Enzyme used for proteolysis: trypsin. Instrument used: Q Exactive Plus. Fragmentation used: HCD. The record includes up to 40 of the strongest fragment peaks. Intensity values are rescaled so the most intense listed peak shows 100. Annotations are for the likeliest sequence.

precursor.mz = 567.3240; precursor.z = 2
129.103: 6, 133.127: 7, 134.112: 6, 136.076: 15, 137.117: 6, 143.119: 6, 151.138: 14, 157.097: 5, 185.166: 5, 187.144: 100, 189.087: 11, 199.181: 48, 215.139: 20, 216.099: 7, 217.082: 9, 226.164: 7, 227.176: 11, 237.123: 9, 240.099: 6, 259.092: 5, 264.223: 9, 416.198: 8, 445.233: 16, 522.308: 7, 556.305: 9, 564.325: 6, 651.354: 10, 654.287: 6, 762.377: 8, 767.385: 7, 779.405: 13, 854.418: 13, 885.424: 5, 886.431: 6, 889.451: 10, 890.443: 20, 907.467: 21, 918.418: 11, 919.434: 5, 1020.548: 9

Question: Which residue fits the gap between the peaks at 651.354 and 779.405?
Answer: The interval measures 128.051 and matches glutamine (Q), residue mass 128.059.

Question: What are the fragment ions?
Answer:
151.138 y1
264.223 y2
522.308 y4
651.354 y5
779.405 y6
907.467 y7
1020.548 y8
227.176 b2
133.127 y1-H2O
134.112 y1-NH3
762.377 y6-NH3
889.451 y7-H2O
890.443 y7-NH3
445.233 y7-H2O²⁺
199.181 a2
259.092 internal EE

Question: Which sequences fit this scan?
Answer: LLQQEEEIK(+4.03)
Confidence: 0.99

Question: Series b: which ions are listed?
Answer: b2.

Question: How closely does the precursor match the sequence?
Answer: The calculated m/z comes out at 567.3212, for an error of +5.0 ppm.

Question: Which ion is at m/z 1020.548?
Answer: The ion y8 gives the peak at m/z 1020.548; it corresponds to the last 8 residues (LQQEEEIK), charge 1+.

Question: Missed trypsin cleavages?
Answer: Zero missed sites.